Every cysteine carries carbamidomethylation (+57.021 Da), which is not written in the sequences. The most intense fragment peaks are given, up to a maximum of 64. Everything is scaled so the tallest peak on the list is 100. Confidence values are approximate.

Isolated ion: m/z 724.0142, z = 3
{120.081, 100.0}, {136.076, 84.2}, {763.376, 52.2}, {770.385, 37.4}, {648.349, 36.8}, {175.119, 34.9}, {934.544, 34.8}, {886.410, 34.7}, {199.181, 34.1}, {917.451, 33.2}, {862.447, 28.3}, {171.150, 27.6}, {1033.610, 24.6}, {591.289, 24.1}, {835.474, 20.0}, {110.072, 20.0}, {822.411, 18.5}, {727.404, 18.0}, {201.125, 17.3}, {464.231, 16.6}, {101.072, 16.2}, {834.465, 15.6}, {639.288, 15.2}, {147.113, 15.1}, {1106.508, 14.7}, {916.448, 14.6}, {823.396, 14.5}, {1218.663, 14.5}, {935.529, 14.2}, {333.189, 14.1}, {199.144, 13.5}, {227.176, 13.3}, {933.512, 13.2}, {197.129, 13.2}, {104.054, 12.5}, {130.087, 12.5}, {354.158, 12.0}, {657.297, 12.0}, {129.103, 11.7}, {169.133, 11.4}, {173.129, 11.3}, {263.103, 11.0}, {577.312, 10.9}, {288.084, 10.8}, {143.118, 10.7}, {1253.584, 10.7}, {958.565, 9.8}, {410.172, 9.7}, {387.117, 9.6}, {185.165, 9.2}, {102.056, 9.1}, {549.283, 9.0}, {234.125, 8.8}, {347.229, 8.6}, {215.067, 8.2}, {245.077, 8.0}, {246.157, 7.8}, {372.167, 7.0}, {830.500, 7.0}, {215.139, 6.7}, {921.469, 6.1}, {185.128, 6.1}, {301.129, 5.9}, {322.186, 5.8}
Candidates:
1) HYAPSTIFFDEVDALMSAR (0.99)
Formula: C98H144N24O30S | Share of listed intensity explained: 53% | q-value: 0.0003 | Source protein: Katanin p60 ATPase-containing subunit A1 (KATNA1, Q38CB9) | Location: 491-509 | Taxon: Trypanosoma brucei | Observed mass: 2169.021 Da | Order not fixed by the main ion series: H1-Y2, P4-T6, D10-E11
Fragment ions:
immonium E	102.06
immonium M	104.05
immonium H	110.07
immonium F	120.08
immonium Y	136.08
y1	175.12
AL internal	185.13
TI-H2O internal	197.13
TI internal	215.14
DE internal	245.08
y2	246.16
FD internal	263.10
b2	301.13
y3	333.19
b3-H2O	354.16
b3	372.17
FFD internal	410.17
y4	464.23
y5	577.31
b6-H2O	639.29
y6	648.35
b6	657.30
y7	763.38
b7	770.39
y8	862.45
b8	917.45
y10	1106.51
y11	1253.58

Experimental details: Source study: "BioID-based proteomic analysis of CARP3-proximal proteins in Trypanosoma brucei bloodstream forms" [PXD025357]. The biological source of the sample is Trypanosoma brucei. Sample details: material: cells; time: bloodstream form. Cleaved with trypsin. The peptides were measured on Q Exactive. Fragments with a clear isotope pattern were recalculated as singly charged ions.